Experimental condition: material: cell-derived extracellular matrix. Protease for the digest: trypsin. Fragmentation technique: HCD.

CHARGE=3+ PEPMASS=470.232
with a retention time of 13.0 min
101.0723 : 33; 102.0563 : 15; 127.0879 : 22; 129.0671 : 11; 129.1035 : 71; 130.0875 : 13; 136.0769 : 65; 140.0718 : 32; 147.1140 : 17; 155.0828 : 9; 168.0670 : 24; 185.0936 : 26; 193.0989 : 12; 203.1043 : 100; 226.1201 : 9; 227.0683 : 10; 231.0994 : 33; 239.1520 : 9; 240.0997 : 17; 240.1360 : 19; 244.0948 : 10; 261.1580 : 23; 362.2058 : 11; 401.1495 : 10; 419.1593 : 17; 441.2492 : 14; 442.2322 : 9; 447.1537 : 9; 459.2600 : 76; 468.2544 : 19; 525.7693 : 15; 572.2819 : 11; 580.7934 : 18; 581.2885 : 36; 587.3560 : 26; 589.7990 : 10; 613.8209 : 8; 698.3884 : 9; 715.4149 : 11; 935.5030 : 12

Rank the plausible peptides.
1) TEQDGYQKPTNK 99%

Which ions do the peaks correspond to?
mz,ion
203.10,a2
459.26,y4
129.10,y1-H2O
136.08,immonium Y
581.29,y10-NH3++
101.07,immonium Q
231.10,b2
587.36,y5
261.16,y2
468.25,y8++
580.79,y10-H2O++
147.11,y1
102.06,immonium E
525.77,y9++
441.25,y4-H2O
130.09,y1-NH3
935.50,y8
362.21,y3
715.41,y6
244.09,int QD
589.80,y10++
698.39,y6-NH3
442.23,y4-NH3

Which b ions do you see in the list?
b2.

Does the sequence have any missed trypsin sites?
Missed cleavages: none.

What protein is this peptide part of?
Coiled-coil domain-containing protein 80 (CCDC80, Q76M96), residues 591 to 602.

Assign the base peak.
The m/z 203.1043 peak is a2, meaning the first 2 residues (TE), charge 1+, minus CO.